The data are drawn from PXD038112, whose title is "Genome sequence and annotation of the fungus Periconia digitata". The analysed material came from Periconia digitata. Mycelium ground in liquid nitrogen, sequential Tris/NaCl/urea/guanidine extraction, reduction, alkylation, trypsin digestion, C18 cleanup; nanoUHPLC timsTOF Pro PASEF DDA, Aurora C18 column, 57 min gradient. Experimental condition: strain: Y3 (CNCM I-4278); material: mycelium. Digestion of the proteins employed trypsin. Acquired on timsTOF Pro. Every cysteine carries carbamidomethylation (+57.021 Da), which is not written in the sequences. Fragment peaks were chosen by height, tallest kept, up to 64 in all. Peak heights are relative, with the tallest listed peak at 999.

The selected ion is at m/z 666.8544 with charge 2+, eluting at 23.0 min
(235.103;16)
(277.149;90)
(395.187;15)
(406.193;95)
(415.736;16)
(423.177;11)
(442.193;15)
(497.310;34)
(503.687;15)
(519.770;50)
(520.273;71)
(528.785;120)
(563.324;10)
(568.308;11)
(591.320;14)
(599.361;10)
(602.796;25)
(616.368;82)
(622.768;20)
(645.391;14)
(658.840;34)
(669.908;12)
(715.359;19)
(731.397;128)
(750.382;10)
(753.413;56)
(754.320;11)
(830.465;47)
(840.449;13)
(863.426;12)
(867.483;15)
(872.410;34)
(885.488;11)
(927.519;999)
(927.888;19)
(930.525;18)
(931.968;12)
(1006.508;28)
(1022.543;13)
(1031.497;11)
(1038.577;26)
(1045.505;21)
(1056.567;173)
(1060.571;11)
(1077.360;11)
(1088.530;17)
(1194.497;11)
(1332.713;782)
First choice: YLEPVDEALKR (99%)
PTMs: none | Error: -10.7 ppm | Intensity explained: 55% | Protein: nitric oxide dioxygenase (PDIGIT_LOCUS3741, A0A9W4U6J2) | Organism: Periconia digitata | Neutral mass: 1331.694 Da | Order not fixed by the main ion series: Y1-L2, E7-R11
Annotated peaks: 277.149 b2, 406.193 b3, 415.736 y7²⁺, 520.273 y9-NH3²⁺, 528.785 y9²⁺, 616.368 y5, 731.397 y6, 830.465 y7, 927.519 y8, 1056.567 y9